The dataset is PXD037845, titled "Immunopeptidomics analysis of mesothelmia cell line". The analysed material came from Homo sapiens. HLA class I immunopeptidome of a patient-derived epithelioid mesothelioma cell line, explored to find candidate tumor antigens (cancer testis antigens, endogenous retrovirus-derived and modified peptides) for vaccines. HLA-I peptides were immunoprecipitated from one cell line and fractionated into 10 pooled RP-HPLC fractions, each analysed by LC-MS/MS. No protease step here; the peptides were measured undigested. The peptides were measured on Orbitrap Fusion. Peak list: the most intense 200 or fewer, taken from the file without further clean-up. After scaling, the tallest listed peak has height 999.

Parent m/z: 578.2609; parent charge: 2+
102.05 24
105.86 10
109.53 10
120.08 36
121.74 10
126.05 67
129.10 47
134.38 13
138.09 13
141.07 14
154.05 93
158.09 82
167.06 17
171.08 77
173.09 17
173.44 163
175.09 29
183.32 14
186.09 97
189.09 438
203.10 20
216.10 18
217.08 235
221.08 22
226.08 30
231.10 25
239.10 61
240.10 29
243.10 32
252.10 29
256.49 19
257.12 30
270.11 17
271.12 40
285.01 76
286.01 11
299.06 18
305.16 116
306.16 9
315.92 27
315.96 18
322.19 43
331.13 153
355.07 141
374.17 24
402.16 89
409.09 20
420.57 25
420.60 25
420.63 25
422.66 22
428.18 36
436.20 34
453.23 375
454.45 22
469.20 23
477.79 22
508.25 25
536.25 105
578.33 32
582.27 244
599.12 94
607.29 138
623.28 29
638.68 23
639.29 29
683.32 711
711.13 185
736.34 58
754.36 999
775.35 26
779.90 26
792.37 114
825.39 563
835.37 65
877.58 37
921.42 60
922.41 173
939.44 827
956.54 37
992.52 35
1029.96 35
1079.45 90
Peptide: SENAATEMRF
Confidence: near certain
Also possible: none close
PTMs: none; Molecular formula: C47H74N14O18S; Precursor mass error: +4.0 ppm; Protein match: Protocadherin gamma-A12 (PCDHGA12, O60330); Residues: 143-152; Protein's organism: Homo sapiens; Order not shown by the fragments: S1-E2, R9-F10
Annotated peaks:
- 754.36: y6
- 939.44: y8
- 683.32: y5
- 825.39: y7
- 189.09: a2
- 453.23: y3
- 582.27: y4
- 217.08: b2
- 922.41: y8-NH3
- 331.13: b3
- 305.16: y2-NH3
- 186.09: internal NA
- 402.16: b4
- 158.09: internal NA-CO
- 921.42: y8-H2O
- 736.34: y6-H2O
- 322.19: y2
- 120.08: imm(F)
- 436.20: y3-NH3
- 257.12: internal NAA
- 231.10: internal TE
- 374.17: a4
- 102.05: imm(E)
- 203.10: internal TE-CO
- 173.09: internal AT